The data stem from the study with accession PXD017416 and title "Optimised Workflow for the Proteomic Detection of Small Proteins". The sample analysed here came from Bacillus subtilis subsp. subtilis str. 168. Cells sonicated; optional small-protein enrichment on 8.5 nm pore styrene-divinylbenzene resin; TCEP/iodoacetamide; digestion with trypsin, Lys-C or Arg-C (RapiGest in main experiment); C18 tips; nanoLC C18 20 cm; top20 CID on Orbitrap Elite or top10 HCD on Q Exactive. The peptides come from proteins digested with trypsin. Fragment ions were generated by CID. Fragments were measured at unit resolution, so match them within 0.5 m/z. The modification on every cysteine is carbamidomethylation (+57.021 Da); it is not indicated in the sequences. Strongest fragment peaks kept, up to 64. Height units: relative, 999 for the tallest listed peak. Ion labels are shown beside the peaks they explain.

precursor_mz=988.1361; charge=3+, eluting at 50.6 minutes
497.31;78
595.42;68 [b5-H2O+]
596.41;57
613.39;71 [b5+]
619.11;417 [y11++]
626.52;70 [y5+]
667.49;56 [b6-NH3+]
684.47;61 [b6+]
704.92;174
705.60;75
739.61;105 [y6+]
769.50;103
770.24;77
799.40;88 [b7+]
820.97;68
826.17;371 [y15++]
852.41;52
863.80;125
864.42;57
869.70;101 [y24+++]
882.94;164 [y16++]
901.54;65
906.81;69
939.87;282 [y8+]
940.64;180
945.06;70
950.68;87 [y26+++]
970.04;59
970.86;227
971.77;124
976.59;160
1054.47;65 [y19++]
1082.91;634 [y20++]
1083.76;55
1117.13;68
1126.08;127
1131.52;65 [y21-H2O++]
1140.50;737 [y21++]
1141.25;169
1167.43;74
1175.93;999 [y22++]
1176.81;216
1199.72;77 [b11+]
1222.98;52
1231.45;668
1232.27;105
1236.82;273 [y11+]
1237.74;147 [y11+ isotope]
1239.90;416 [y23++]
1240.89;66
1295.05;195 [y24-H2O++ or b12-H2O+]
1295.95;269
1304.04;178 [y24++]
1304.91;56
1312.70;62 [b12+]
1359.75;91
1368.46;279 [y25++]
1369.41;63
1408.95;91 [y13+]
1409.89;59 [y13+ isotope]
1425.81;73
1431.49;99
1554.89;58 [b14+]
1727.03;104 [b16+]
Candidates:
- LNEQQADGDIDILEGDPAESIIEHANR (0.99)
Calculated monoisotopic mass: 2961.3952 Da
Error: -2.9 ppm
Backbone bonds with an ion: 15 of 26
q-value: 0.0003
Protein: Stress response protein NhaX (nhaX, O07552)
Position in protein: 100-126
Measured neutral mass: 2961.386 Da
Specificity: one end was not made by the enzyme
Residues whose order the peaks leave open: D9-D11, L13-E14, G15-D16, P17-E19, S20-I21, E23-R27